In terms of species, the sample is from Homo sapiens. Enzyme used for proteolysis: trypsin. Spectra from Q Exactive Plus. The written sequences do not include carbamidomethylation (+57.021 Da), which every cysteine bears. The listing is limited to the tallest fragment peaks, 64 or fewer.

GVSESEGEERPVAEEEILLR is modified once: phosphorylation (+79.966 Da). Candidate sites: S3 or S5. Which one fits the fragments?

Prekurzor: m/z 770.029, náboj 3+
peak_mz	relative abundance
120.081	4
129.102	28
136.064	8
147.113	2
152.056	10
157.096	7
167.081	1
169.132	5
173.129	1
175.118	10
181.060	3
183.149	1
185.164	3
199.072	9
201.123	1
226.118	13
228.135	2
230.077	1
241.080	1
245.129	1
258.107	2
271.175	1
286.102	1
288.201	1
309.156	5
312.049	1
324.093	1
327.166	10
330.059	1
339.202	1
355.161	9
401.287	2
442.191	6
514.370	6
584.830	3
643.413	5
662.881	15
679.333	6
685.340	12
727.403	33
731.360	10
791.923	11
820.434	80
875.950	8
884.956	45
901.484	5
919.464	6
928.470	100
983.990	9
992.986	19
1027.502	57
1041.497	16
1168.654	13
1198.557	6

Compatible with b3 at 324.093, y16 2+ at 928.470 and y17 2+ at 992.986: S3. Not compatible: S5. Position of the modification: S3. Written out: GVS[+79.9663]ESEGEERPVAEEEILLR.

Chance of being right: 0.95
Interpreted peaks: {"a2": 129.102, "b2": 157.096, "y1": 175.118, "b3-H3PO4": 226.118, "y2-NH3": 271.175, "y2": 288.201, "b3": 324.093, "b4-H3PO4": 355.161, "y3": 401.287, "b5-H3PO4": 442.191, "y4": 514.370, "y10 2+": 584.830, "y5": 643.413, "y11 2+": 662.881, "y12 2+": 727.403, "y13 2+": 791.923, "y14 2+": 820.434, "y15-H2O 2+": 875.950, "y15 2+": 884.956, "y16-H2O 2+": 919.464, "y16 2+": 928.470, "y17-H2O 2+": 983.990, "y17 2+": 992.986, "y18-H3PO4 2+": 1027.502, "y10": 1168.654}